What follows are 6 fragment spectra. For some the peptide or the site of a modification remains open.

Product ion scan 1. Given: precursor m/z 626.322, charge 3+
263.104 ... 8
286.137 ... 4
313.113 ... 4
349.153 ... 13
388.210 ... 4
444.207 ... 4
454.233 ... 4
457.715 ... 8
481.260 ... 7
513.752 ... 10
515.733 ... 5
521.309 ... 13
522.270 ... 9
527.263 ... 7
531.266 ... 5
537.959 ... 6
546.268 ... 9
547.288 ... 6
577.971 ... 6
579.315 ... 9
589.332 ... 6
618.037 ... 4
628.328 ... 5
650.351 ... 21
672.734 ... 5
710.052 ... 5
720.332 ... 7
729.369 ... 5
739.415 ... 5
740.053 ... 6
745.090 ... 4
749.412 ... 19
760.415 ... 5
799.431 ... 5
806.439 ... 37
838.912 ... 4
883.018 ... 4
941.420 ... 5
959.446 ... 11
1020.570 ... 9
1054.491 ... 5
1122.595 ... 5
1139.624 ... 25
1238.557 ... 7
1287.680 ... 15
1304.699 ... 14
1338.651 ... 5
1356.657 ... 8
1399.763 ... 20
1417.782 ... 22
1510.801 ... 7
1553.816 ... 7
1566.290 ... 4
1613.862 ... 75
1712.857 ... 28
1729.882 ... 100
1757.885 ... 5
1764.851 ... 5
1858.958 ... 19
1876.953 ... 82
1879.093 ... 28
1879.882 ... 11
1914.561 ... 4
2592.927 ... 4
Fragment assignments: 521.31 y4; 650.35 y5; 749.41 y6; 806.44 y7; 1020.57 y9; 579.32 y10(2+); 1304.70 y11; 1417.78 y12; 1729.88 y15; 263.10 b2; 720.33 b6; 1356.66 b12; 1139.62 y10-H2O; 1287.68 y11-NH3; 1399.76 y12-H2O; 799.43 y14-NH3(2+); 941.42 b8-NH3; 1054.49 b9-NH3; 527.26 b9-H2O(2+); 1338.65 b12-H2O; 1712.86 b15-H2O; 1876.95 precursor; 286.14 internal-GVE; 313.11 internal-DS(-18.01)Q
Putative peptide: FDS(-18.01)QLFHTIGVEFLNK, probability 80%; FD(-18.01)SQLFHTIGVEFLNK, probability 5%

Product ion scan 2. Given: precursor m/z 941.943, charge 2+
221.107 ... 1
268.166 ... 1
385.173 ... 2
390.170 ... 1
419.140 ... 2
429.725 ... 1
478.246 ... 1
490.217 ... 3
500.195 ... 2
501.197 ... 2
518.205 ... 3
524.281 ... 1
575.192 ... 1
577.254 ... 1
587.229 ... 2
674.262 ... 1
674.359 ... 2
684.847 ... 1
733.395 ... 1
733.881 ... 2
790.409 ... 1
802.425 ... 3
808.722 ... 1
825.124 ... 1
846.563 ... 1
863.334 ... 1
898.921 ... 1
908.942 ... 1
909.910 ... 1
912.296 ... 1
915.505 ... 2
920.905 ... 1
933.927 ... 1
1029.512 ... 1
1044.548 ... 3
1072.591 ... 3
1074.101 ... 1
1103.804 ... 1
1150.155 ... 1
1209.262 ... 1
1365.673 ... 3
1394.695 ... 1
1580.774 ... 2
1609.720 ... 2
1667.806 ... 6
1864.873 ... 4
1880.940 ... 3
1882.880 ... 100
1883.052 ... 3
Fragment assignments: 674.36 y6; 802.43 y7; 915.51 y8; 1044.55 y9; 1365.67 y12; 419.14 b4; 518.21 b5; 500.20 b5-H2O; 587.23 b6-H2O; 674.26 b7-H2O; 490.22 a5; 1882.88 precursor
Putative peptide: SESDVSSFEIQHSGFVK, probability 90%

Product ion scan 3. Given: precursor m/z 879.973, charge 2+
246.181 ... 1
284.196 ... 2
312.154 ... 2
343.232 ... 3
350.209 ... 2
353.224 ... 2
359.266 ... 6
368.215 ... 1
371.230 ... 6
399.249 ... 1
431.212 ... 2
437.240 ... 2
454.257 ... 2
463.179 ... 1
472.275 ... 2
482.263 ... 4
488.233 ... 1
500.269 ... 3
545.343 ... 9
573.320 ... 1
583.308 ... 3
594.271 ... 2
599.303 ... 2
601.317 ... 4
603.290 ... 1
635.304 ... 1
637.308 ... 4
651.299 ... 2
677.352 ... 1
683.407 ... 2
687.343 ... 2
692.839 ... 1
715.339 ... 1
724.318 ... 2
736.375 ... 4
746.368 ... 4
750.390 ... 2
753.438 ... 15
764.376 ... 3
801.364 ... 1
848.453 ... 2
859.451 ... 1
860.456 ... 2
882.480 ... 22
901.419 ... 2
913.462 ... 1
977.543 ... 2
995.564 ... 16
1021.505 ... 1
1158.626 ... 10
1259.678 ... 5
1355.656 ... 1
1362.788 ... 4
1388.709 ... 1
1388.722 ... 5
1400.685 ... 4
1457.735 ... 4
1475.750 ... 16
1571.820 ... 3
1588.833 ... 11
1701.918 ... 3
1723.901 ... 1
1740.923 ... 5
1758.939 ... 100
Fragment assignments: 246.18 y2; 359.27 y3; 545.34 y4; 753.44 y6; 882.48 y7; 995.56 y8; 1158.63 y9; 1259.68 y10; 1388.72 y11; 1475.75 y12; 1588.83 y13; 1701.92 y14; 284.20 b3; 371.23 b4; 500.27 b5; 601.32 b6; 764.38 b7; 1400.69 b12; 1457.74 y12-H2O; 1571.82 y13-NH3; 482.26 b5-H2O; 583.31 b6-H2O; 746.37 b7-H2O; 859.45 b8-H2O; 343.23 a4; 472.28 a5; 573.32 a6; 1758.94 precursor; 431.21 internal-LSET
Putative peptide: GLLSETYLEAHWIVK, probability 99%

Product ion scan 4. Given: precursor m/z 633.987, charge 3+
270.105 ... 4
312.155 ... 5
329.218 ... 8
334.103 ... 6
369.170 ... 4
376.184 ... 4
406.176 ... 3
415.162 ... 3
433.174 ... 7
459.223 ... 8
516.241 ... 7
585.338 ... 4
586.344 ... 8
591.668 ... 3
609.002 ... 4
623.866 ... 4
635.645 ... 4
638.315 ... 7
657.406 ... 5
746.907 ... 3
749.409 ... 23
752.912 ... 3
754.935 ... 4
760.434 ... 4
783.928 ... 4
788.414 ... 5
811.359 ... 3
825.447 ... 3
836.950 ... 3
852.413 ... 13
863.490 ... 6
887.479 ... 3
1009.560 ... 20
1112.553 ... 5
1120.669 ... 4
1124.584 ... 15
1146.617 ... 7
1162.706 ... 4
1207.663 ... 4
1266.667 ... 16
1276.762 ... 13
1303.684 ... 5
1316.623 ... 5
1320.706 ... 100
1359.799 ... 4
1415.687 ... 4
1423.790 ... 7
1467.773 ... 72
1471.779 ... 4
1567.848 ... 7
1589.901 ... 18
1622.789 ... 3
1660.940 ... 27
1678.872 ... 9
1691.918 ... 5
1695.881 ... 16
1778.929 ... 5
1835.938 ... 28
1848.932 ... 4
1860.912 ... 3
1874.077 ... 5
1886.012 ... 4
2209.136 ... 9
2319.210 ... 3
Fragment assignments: 586.34 y4; 749.41 y5; 1009.56 y7; 1124.58 y8; 1320.71 y10; 1467.77 y11; 783.93 y12(2+); 1695.88 y13; 334.10 b3; 433.17 b4; 1303.68 y10-NH3; 1678.87 y13-NH3; 1778.93 y14-CH4SO; 270.11 b3-CH4SO; 415.16 b4-H2O; 516.24 b5-CH4SO; 312.16 internal-PVD; 376.18 internal-EVF; 459.22 internal-FPVD
Putative peptide: GM(+15.99)EVFPVDFIYRPWK, probability 99%

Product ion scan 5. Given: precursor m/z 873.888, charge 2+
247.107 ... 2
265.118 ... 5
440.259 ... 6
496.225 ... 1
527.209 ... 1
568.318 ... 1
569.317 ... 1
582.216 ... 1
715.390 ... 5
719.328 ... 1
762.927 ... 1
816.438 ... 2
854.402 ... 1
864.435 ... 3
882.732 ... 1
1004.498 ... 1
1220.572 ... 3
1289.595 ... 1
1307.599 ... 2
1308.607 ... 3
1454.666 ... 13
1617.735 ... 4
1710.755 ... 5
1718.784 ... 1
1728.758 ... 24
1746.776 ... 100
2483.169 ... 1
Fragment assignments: 440.26 y4; 568.32 y5; 715.39 y6; 816.44 y7; 1220.57 y10; 1307.60 y11; 1454.67 y12; 1617.74 y13; 527.21 b4; 1289.60 y11-H2O; 719.33 y12-NH3(2+); 265.12 a2; 1746.78 precursor; 582.22 internal-FSW(+31.99)E
Putative peptide: EYFSW(+31.99)EGTFQHVGK, probability 85%

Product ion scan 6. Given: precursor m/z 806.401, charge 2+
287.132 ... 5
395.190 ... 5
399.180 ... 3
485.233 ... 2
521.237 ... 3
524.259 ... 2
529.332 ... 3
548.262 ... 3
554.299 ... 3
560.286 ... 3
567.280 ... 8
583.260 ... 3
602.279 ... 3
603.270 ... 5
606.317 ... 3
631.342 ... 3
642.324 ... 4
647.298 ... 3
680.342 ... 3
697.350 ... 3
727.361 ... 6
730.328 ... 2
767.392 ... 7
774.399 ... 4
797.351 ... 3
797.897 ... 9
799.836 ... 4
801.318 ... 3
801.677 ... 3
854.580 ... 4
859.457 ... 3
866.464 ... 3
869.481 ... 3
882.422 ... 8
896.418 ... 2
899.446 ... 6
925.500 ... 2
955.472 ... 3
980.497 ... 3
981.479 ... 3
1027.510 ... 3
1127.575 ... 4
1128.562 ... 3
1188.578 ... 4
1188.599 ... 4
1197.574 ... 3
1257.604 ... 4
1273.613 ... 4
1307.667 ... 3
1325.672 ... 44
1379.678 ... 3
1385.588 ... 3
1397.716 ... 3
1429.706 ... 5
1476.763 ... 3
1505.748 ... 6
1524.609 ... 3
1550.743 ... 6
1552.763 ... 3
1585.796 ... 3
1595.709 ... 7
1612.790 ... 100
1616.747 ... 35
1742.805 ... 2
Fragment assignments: 567.28 y5; 767.39 y7; 866.46 y8; 980.50 y9; 1127.58 y10; 1325.67 y12; 727.36 y14(2+); 287.13 b4; 485.23 b6; 1307.67 y12-H2O; 1379.68 y13-NH3; 1027.51 b11-H2O; 1128.56 b12-H2O; 774.40 precursor-CH4SO(2+); 797.90 precursor-NH3(2+)
Putative peptide: TGGAPTFNVTVTM(+15.99)TAK, probability 90%

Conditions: Material from Mus musculus was analysed. The study examines the role of Lima1 in mouse embryos and pluripotent stem cells, including its control by the naive pluripotency circuit and its function in membrane blebbing and mitochondrial energetics. This proteomics dataset identifies potential Lima1 interactors by proximity-dependent biotinylation followed by enrichment of biotinylated peptides. Protease: trypsin. Analysis was carried out on timsTOF Pro. Fragments with a clear isotope pattern were recalculated as singly charged ions.